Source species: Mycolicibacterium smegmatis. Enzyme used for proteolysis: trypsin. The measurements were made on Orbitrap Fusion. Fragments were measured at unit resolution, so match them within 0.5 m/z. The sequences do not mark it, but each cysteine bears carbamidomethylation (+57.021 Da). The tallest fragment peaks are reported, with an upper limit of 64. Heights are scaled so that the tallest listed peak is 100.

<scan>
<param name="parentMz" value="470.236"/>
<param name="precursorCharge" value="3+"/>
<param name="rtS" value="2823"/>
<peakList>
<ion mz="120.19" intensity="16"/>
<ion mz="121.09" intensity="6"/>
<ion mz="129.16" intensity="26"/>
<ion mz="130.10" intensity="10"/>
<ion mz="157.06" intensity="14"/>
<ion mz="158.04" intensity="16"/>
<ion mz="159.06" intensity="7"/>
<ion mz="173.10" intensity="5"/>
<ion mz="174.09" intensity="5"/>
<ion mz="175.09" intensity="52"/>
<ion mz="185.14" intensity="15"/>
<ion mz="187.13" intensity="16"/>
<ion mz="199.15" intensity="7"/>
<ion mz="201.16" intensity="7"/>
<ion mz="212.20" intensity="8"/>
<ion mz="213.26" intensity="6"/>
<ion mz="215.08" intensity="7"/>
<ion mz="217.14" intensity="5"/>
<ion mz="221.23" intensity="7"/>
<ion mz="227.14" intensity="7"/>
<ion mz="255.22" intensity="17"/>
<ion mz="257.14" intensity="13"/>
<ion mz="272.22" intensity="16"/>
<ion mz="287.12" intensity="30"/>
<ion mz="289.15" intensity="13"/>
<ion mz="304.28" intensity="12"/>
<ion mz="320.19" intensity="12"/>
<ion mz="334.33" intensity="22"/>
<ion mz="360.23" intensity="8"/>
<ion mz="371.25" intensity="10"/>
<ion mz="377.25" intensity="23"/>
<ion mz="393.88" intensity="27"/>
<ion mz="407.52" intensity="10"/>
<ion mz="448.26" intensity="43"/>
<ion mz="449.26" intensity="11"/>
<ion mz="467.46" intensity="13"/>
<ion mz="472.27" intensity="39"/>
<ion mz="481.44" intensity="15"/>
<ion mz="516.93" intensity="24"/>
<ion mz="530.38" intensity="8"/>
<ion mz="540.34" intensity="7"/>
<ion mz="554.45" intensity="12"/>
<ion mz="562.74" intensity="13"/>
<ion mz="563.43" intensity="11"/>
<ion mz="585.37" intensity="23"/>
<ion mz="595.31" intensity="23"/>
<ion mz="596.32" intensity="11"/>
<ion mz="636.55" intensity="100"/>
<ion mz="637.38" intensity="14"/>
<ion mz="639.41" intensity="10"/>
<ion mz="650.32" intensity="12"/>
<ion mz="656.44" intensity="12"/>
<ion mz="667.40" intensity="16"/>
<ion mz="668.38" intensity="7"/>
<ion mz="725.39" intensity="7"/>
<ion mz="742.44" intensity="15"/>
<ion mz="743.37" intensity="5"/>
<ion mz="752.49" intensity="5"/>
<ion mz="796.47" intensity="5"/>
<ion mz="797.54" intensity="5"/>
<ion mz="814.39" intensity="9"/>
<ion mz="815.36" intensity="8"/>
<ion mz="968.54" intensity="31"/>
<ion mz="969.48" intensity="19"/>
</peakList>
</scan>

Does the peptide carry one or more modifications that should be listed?
None.

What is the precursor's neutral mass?
Evaluating 3 × (m/z − 1.00728) gives 1407.686 Da.

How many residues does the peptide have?
Residue count: 11.

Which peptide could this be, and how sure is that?
HFRPEFFAAMR
Estimated confidence: confident

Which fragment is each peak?
y10 2+ 636.55; y1 175.09; y4 448.26; b7-H2O 2+ 472.27; y8 968.54; b8 2+ 516.93; y5 595.31; y3 377.25; b5 2+ 334.33; y8 isotope 969.48; F immonium 120.19; b5 667.40; y6 742.44; b7 2+ 481.44; a2 257.14; y2-NH3 289.15; y9 2+ 562.74; y4 isotope 449.26; y5 isotope 596.32; b6 814.39; y3-NH3 360.23; b5 isotope 668.38; b3 2+ 221.23; y6-NH3 725.39; y6 isotope 743.37; b6-H2O 796.47

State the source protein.
L-lysine-epsilon aminotransferase (lat, I7FH82), residues 254 to 264.